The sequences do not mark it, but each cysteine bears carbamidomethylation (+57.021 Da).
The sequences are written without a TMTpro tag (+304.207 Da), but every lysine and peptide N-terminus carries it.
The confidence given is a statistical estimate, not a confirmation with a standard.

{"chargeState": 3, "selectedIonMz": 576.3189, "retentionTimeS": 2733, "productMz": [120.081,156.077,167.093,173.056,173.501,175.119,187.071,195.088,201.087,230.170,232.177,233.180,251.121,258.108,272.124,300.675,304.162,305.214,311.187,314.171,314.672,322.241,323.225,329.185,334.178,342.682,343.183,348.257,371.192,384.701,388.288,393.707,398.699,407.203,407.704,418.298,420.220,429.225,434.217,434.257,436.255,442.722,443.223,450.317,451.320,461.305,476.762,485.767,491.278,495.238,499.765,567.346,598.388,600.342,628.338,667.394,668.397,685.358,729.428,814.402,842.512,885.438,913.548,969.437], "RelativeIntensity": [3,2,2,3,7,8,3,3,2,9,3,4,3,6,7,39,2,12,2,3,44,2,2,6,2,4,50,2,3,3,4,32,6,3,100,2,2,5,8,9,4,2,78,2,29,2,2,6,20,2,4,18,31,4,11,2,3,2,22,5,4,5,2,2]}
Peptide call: EGHGEAIMFK
Estimated confidence: 0.99
Elemental formula: C65[13C]14H125N15[15N]4O21S; Mass error: -1.2 ppm; Backbone bonds with an ion: 9 of 9; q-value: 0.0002; Species: Rattus norvegicus; Measured neutral mass: 1725.935 Da
Labelled peaks: immonium F = 120.081, int(GH-CO) = 167.093, int(GE) = 187.071, int(GH) = 195.088, int(EA) = 201.087, int(GEA) = 258.108, tag ion = 305.214, int(EAI) = 314.171, b3++ = 314.672, b4-H2O++ = 334.178, b4++ = 343.183, int(GEAI) = 371.192, b5-H2O++ = 398.699, b5++ = 407.704, b6-H2O++ = 434.217, b1+ = 434.257, b6++ = 443.223, y1+ = 451.320, b2+ = 491.278, b7++ = 499.765, y2+ = 598.388, a3+ = 600.342, b3+ = 628.338, b4+ = 685.358, y3+ = 729.428, b5+ = 814.402, y4+ = 842.512, b6+ = 885.438, y5+ = 913.548

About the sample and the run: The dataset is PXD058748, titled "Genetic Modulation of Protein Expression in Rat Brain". This sample is of Rattus norvegicus origin. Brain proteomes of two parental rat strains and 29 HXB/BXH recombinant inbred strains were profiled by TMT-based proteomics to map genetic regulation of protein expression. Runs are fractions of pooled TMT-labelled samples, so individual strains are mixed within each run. Experimental condition: material: whole brain. Digestion was done with trypsin. The spectra come from Orbitrap Fusion, and fragmentation was by HCD.